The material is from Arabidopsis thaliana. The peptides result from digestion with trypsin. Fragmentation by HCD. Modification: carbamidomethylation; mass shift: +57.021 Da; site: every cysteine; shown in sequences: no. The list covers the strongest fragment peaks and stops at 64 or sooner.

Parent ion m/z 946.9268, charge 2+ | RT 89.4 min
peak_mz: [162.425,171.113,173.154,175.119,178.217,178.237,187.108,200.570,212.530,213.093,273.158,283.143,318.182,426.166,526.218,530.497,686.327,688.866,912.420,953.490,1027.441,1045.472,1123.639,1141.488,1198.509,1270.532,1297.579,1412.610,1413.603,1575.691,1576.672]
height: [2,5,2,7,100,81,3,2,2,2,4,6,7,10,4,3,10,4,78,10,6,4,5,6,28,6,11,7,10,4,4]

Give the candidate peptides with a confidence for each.
GLFYDVGNDPEGGYYAR (confidence 0.99)

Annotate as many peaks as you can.
171.113  b2
175.119  y1
318.182  b3
426.166  internal FYD
686.327  y6
912.420  y8
1027.441  y9
1141.488  y10
1198.509  y11
1297.579  y12
1412.610  y13
1413.603  y13 iso1